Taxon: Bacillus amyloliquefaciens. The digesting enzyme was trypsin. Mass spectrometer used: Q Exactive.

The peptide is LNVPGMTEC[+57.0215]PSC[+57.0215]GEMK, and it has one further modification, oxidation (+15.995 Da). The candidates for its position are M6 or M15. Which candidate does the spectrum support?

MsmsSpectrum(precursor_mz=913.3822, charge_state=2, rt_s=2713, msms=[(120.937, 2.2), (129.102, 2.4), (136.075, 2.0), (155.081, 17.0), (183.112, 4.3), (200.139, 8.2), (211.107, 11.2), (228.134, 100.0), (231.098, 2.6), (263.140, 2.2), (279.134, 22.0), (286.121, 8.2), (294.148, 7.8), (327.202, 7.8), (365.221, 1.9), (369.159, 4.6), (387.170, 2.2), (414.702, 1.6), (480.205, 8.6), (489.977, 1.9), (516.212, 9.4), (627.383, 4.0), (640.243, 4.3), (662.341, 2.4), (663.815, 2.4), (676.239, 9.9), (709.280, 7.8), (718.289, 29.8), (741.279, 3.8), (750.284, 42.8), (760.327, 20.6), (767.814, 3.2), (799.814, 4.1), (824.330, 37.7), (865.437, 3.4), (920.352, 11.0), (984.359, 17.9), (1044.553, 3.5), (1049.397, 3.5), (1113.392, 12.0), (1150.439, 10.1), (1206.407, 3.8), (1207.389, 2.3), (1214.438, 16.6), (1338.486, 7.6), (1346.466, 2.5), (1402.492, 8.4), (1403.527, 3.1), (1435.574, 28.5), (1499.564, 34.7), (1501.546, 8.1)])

The location is M15: LNVPGMTEC[+57.0215]PSC[+57.0215]GEM[+15.9949]K. y7 at 824.330, y8 at 984.359 and y10 at 1214.438 will fit M15 but will not fit M6.

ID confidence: 99%
Ions assigned: 228.134: b2; 750.284: y13++; 824.330: y7; 1499.564: y13; 718.289: y13-CH4SO++; 760.327: y7-CH4SO; 984.359: y8; 155.081: int PG; 1214.438: y10; 1113.392: y9; 211.107: b2-NH3; 676.239: int PGMTEC[+57.0215]; 516.212: int PGMTE; 480.205: y4; 1402.492: y12; 286.121: int PGM; 200.139: a2; 327.202: b3; 294.148: y2; 640.243: y5; 799.814: y14++; 741.279: y13-H2O++; 1049.397: y9-CH4SO; 767.814: y14-CH4SO++; 231.098: int TE; 129.102: y1-H2O; 387.170: int PGMT